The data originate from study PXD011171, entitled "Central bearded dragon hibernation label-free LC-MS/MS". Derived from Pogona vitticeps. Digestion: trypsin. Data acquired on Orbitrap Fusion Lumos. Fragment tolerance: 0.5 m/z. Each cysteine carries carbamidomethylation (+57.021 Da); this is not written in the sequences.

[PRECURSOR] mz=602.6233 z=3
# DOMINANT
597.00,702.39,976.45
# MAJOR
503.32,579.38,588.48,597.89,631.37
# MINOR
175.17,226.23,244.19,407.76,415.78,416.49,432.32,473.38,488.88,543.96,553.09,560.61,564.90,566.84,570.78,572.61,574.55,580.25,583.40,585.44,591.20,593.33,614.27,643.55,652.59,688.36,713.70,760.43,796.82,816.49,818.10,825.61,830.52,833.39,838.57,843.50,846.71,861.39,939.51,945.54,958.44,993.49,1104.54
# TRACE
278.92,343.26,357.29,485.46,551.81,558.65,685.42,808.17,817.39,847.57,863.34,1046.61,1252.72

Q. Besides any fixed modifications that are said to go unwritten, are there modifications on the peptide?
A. Nope.

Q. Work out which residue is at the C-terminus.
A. It is arginine (R).

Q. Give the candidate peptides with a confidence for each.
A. LSRQDCTDKAQAQER
P(correct): 99%

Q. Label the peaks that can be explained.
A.
* 175.17 = y1
* 357.29 = b3
* 415.78 = y7^2
* 432.32 = y3
* 473.38 = y8^2
* 485.46 = b4
* 488.88 = b8^2
* 503.32 = y4
* 543.96 = b9-H2O^2
* 553.09 = b9^2
* 579.38 = b10-H2O^2
* 583.40 = b5-NH3
* 588.48 = b10^2
* 597.00 = prec-H2O^3
* 631.37 = y5
* 652.59 = b11^2
* 685.42 = y6-NH3
* 702.39 = y6
* 760.43 = b6
* 816.49 = b14^2
* 830.52 = y7
* 843.50 = b7-H2O
* 846.71 = y14^2
* 861.39 = b7
* 945.54 = y8
* 958.44 = b8-H2O
* 976.45 = b8
* 1046.61 = y9
* 1104.54 = b9